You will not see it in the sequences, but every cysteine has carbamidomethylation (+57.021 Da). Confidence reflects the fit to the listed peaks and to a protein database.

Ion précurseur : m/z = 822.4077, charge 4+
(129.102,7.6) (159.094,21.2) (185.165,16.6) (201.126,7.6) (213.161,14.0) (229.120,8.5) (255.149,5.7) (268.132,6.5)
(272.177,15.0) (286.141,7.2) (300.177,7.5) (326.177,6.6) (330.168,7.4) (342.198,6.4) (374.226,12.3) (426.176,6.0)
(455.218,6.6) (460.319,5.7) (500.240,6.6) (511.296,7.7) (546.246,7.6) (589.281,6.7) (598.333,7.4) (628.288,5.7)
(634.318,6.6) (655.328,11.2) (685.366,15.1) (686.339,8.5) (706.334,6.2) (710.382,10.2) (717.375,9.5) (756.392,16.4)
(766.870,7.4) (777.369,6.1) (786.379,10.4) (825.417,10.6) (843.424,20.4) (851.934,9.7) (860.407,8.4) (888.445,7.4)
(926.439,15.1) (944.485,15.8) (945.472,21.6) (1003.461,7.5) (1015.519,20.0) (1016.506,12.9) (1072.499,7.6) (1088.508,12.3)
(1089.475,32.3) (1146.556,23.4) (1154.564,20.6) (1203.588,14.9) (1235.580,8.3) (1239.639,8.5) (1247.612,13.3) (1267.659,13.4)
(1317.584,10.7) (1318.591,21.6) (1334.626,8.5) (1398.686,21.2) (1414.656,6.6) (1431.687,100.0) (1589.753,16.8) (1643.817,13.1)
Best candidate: AKEGNPIDTIDLMWLGTPSTMATSASSHLNK (0.99)
Chemical formula: C141H228N38O48S2 | Calculated mass: 3285.6010 Da | Mass error: +0.2 ppm | Bonds covered: 20 of 30 | Measured neutral mass: 3285.602 Da | Residues whose order the peaks leave open: A1-N5, P6-I7, T9-D11, H28-K31
Fragment assignments: 129.102 y1-H2O; 159.094 immonium W; 286.141 internal TPS; 455.218 b9-NH3^2; 500.240 b5; 511.296 y4; 598.333 y5; 634.318 b12^2; 655.328 internal PIDTID; 685.366 y6; 710.382 b7; 756.392 y7; 766.870 y15^2; 786.379 y16-H2O^2; 825.417 b8; 843.424 y8; 851.934 y17^2; 944.485 y9; 1015.519 y10; 1146.556 y11; 1154.564 b11; 1247.612 y12; 1267.659 b12; 1334.626 y13; 1398.686 b13; 1414.656 y14-NH3; 1431.687 y14; 1589.753 y16

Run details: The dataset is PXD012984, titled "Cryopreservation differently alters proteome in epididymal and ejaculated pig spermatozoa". Organism: Sus scrofa domesticus. The sample: material: spermatozoa. Protein digestion was performed with trypsin. The instrument was TripleTOF 5600.